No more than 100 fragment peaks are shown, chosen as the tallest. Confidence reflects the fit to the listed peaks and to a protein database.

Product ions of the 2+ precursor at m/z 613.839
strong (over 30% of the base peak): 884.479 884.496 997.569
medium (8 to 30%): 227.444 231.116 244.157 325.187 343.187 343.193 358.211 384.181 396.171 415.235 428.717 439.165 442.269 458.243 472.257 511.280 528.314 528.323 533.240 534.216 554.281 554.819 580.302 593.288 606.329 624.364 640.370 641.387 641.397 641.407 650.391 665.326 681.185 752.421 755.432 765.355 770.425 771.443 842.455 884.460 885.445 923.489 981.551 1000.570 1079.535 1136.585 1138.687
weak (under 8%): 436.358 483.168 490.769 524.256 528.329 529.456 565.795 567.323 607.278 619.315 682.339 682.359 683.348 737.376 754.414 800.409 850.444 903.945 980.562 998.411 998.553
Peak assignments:
- y3 +NPK, 358.211
- y4 +G, 415.235
- y5 +L, 528.314
- y6 +I, 641.397
- y8 +NE, 884.479
- y9 +L, 997.569
- b3 +TQL, 343.193
- y5-17, 511.280
- y6-17, 624.364
- y7-18, 752.421
- y9-17^2, 490.769
- b3-18, 325.187
- b6-17, 682.339
Match: TQLNEILGNPK (almost certain, 98%)
Elemental formula: C53H91N15O18
Monoisotopic mass: 1225.6667 Da
Matched intensity: 34%
Backbone bonds with an ion: 6 of 10
From protein: Geranylfarnesyl diphosphate synthase (NEF87_003780, A0ABY6HVQ8)
Position in protein: 285-295
Organism: Candidatus Lokiarchaeum
Order not shown by the fragments: T1-Q2, N4-E5, N9-K11

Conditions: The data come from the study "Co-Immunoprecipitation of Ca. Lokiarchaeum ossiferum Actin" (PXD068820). The sample analysed here came from Candidatus Lokiarchaeum ossiferum. The enzyme used for digestion was trypsin. Acquired on timsTOF HT.